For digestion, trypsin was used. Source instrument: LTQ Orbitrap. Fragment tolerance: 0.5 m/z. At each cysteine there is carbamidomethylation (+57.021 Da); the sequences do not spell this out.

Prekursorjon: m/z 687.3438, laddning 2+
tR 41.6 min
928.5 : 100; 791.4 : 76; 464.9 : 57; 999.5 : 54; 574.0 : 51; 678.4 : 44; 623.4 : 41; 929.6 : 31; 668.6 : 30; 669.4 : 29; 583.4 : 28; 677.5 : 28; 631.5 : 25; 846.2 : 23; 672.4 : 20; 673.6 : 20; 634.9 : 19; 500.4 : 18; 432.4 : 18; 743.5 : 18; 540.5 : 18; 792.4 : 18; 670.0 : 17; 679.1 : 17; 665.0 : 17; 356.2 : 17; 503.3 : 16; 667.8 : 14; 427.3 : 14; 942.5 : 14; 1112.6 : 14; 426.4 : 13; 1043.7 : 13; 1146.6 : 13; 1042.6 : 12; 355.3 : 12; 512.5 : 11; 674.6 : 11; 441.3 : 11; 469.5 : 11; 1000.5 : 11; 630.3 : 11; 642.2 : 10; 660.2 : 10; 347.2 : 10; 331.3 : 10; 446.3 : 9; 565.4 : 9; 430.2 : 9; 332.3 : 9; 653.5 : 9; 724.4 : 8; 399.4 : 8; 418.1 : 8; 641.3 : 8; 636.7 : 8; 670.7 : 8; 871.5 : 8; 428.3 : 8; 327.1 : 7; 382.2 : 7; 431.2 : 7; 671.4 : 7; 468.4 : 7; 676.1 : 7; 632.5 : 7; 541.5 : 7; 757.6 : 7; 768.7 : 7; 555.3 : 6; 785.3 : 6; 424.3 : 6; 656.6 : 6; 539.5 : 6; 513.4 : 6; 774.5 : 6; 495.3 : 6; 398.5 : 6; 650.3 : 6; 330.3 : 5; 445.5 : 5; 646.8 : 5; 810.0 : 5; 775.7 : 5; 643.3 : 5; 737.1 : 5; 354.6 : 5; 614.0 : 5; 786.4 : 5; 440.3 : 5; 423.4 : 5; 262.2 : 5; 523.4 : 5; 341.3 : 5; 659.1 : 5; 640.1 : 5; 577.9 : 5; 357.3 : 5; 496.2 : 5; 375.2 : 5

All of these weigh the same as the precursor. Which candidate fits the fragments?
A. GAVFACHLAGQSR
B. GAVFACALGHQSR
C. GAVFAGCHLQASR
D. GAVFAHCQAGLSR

D - GAVFAHCQAGLSR. b and y ions matched: 16 for A, 14 for B, 15 for C and 20 for D.

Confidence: near certain, 99%
Identified fragments: 262.2 y2 | 432.4 y4 | 503.3 y5 | 631.5 y6 | 791.4 y7 | 928.5 y8 | 464.9 y8++ | 999.5 y9 | 1146.6 y10 | 574.0 y10++ | 623.4 y11++ | 446.3 b5 | 583.4 b6 | 743.5 b7 | 871.5 b8 | 942.5 b9 | 1112.6 b11 | 347.2 a4 | 500.4 y9++ or b10++ | 678.4 parent-H2O++ | 632.5 y6 isotope | 792.4 y7 isotope | 929.6 y8 isotope | 1000.5 y9 isotope